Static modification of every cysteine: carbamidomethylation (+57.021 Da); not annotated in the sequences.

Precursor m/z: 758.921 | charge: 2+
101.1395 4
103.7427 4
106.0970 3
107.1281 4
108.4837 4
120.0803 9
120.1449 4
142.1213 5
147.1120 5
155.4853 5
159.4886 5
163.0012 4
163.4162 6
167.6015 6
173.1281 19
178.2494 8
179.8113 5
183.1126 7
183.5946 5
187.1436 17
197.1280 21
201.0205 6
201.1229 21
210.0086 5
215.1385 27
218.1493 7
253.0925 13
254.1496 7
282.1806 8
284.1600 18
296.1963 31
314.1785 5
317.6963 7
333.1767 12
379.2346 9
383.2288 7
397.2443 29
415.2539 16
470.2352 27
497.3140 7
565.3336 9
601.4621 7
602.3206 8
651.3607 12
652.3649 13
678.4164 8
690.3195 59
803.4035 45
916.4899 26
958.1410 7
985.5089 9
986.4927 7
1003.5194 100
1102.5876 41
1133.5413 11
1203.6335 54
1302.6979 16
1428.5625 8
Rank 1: LTVTVSLLGYHDAK [0.99]
Elemental formula: C69H113N17O21 | Cleavages seen: 11 of 13 | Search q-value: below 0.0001 | Order taken from the database: L1-T2, G9-Y10
Interpreted peaks: 147.1120 [y(1)], 218.1493 [y(2)], 333.1767 [y(3)], 470.2352 [y(4)], 690.3195 [y(6)], 803.4035 [y(7)], 916.4899 [y(8)], 1003.5194 [y(9)], 1102.5876 [y(10)], 1203.6335 [y(11)], 602.3206 [y(11) 2+], 1302.6979 [y(12)], 215.1385 [b(2)], 415.2539 [b(4)], 201.1229 [y(2)-NH3], 985.5089 [y(9)-H2O], 986.4927 [y(9)-NH3], 197.1280 [b(2)-H2O], 296.1963 [b(3)-H2O], 397.2443 [b(4)-H2O], 187.1436 [a(2)], 253.0925 [internal-HD]

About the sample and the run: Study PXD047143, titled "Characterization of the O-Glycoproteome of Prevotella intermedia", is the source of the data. The sample comes from Prevotella intermedia ATCC 25611 = DSM 20706. Experimental condition: strain: ATCC 25611. The enzyme used for digestion was trypsin. Which instrument? Orbitrap Fusion Lumos.